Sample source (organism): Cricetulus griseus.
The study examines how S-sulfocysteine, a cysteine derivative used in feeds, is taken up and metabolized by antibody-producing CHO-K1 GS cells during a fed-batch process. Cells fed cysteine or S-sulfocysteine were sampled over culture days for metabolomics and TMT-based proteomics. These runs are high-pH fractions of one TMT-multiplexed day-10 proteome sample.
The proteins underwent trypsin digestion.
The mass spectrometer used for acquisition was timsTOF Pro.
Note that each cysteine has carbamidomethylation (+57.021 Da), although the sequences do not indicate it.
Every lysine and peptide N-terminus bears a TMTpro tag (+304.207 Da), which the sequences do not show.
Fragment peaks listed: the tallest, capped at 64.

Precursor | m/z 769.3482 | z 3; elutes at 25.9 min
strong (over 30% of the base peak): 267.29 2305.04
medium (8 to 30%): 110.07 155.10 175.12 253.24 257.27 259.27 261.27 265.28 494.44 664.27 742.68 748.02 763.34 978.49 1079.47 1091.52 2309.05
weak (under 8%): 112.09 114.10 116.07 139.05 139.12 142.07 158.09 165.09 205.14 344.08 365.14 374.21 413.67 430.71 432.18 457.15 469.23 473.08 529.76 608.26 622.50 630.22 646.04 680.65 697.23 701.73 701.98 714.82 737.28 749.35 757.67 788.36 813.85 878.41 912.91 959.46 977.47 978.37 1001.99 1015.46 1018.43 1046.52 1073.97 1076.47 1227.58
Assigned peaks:
y(1)	175.12
y(3)	374.21
y(10)²⁺	608.26
y(12)²⁺	714.82
b(5)	878.41
b(6)	977.47
b(7)	1091.52
y(1)-NH3	158.09
y(14)-NH3²⁺	813.85
b(6)-H2O	959.46
precursor-CH4SO³⁺	748.02
precursor-H2O³⁺	763.34
Imm-H	110.07
Imm-R-NH3	112.09
Candidate: DENQSVNHQM[+15.9949]AQDDAQR - 0.90
Mods: oxidation on M10 | Calculated monoisotopic mass: 2305.0314 Da | Precursor mass error: -3.7 ppm | Matched intensity: 20% | Taxon: Cricetulus griseus | Neutral mass: 2305.023 Da